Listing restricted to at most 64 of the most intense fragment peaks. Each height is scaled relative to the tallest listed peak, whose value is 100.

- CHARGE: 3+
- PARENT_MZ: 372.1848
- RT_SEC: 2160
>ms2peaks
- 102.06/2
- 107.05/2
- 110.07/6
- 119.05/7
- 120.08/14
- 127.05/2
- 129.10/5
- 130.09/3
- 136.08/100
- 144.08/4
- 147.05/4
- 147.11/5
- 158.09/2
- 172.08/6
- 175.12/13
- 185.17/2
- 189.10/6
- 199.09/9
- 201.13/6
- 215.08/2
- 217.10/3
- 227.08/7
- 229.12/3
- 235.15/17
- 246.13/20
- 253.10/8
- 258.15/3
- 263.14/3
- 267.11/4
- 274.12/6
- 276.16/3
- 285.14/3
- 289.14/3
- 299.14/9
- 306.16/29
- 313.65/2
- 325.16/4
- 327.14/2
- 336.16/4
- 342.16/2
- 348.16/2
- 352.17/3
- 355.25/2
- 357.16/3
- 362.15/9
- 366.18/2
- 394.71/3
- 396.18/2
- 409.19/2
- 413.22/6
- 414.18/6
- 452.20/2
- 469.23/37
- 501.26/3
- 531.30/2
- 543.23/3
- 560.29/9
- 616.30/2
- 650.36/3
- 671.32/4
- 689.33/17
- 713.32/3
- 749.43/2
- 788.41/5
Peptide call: YYVEFHEK (0.99)
PTMs: none
Elemental formula: C54H71N11O15
Calculated mass: 1113.5131 Da
Intensity explained: 52%
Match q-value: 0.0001
Residues whose order the peaks leave open: none
Labelled peaks: imm E 102.06, imm H 110.07, imm F 120.08, y1-H2O 129.10, y1-NH3 130.09, imm Y 136.08, y1 147.11, VE-CO internal 201.13, VE internal 229.12, YV-CO internal 235.15, y2-H2O 258.15, YV internal 263.14, HE internal 267.11, y2 276.16, FH internal 285.14, a2 299.14, b2 327.14, y5-H2O++ 336.16, precursor-H2O+++ 366.18, y6++ 394.71, y3 413.22, EFHE internal 543.23, y4 560.29, y5-H2O 671.32, y5 689.33, y6 788.41

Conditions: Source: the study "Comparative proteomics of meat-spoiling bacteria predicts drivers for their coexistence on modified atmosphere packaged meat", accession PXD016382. Conditions of this sample: material: bacterial cells; medium: meat simulation medium; time: exponential growth phase. Enzymatic digestion was performed using trypsin. Setup: Q Exactive HF-X, HCD.